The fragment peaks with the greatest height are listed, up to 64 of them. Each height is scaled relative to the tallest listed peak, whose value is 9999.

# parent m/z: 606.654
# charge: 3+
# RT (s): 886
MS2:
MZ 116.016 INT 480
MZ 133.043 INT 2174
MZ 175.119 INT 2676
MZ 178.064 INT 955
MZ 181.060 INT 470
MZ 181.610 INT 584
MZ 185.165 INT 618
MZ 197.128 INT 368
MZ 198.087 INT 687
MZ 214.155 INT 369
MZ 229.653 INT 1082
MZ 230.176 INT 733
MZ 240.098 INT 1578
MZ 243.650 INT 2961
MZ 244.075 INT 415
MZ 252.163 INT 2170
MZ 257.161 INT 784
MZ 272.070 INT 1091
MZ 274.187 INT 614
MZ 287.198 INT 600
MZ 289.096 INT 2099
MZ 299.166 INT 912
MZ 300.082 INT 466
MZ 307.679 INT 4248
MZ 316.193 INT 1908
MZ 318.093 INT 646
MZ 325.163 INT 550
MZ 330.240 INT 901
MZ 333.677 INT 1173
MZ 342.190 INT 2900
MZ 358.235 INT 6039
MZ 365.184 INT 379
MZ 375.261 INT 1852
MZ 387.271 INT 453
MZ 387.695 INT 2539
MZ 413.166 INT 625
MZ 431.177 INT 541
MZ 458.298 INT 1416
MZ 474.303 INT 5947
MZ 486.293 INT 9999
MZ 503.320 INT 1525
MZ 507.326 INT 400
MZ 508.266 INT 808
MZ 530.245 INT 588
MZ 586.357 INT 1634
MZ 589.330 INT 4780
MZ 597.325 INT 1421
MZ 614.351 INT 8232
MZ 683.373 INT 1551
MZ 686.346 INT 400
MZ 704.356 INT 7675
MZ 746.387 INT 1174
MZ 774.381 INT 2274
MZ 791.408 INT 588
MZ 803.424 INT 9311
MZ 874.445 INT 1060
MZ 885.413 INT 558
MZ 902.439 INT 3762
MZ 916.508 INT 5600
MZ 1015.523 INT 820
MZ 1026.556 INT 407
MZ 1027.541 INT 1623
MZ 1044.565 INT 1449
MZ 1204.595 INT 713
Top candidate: [TMT6plex]-GAQQC[Carbamidomethyl]QLVDDSLVR (0.99)
Theoretical neutral mass: 1816.9304 Da | Share of listed intensity explained: 52% | From protein: CTP synthase (pyrG, P0A7E7) | Position in protein: 442-455 | Species: Escherichia coli | Measured neutral mass: 1816.940 Da | Specificity: one end was not made by the enzyme | Residues whose order the peaks leave open: G1-Q4
Peak annotations:
133.043  imm C(cam)
175.119  y1
257.161  y2-NH3
274.187  y2
289.096  int(QC[Carbamidomethyl])
300.082  int(DDS-H2O)
318.093  int(DDS)
387.271  y3
431.177  int(DDSL)
474.303  y4
589.330  y5
614.351  b4
686.346  y6-H2O
704.356  y6
774.381  b5
803.424  y7
874.445  a6
885.413  b6-NH3
902.439  b6
916.508  y8
1015.523  b7
1026.556  y9-H2O
1027.541  y9-NH3
1044.565  y9
1204.595  y10

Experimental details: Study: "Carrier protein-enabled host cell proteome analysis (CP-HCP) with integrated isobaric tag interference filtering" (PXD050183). In terms of species, the sample is from Escherichia coli. Experimental condition: strain: DH5-alpha; material: cell lysate digest; medium: LB broth. The peptides result from digestion with trypsin. Fragmentation was carried out by HCD, with Orbitrap Fusion as the instrument.